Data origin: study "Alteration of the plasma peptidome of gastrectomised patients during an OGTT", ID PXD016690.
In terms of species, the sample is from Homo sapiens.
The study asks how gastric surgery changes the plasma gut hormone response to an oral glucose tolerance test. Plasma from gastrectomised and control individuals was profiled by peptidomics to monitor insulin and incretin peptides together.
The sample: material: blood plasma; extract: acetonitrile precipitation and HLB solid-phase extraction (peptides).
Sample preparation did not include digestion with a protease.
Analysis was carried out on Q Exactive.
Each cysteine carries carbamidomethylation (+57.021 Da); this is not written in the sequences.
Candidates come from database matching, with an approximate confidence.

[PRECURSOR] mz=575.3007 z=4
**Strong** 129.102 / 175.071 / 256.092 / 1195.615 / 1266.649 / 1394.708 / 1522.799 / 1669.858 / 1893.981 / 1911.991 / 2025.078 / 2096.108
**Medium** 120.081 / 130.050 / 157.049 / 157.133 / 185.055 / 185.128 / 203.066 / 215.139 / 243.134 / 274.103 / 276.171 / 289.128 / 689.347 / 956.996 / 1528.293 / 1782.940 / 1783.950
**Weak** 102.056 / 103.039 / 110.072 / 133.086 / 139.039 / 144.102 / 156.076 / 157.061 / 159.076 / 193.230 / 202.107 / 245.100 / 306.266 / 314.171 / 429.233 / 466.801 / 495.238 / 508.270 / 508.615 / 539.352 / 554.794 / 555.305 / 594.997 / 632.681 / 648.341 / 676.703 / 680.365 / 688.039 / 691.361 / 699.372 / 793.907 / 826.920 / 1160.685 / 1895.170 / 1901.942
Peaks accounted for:
- y10²⁺, 554.794
- y11 +S, 1195.615
- y12 +A, 1266.649
- y13 +Q, 1394.708
- y14 +K, 1522.799
- y14³⁺, 508.270
- y15 +F, 1669.858
- y16 +I, 1782.940
- y16³⁺, 594.997
- y17 +E, 1911.991
- y18 +L, 2025.078
- y19 +A, 2096.108
- y19³⁺, 699.372
- b2 +DS, 203.066
- b3 +A, 274.103
- y13-NH3²⁺, 689.347
- y15-NH3²⁺, 826.920
- y17-H2O, 1893.981
- b2-H2O, 185.055
- b3-H2O, 256.092
- a2, 175.071
- internal AL-CO, 157.133
- internal SA, 159.076
- internal AL, 185.128
- internal LE-CO, 215.139
- internal LE, 243.134
- internal FK, 276.171
- internal ALE, 314.171
- immonium E, 102.056
- immonium F, 120.081
- y16 iso1, 1783.950
Assignment: DSALEIFKQASAFSRASQRSV - 99%
Modified residues: none | Explained intensity: 82% | Source protein: Transforming growth factor-beta-induced protein ig-h3 (TGFBI, Q15582) | Residues: 648-668 | Order not shown by the fragments: D1-S2, A12-V21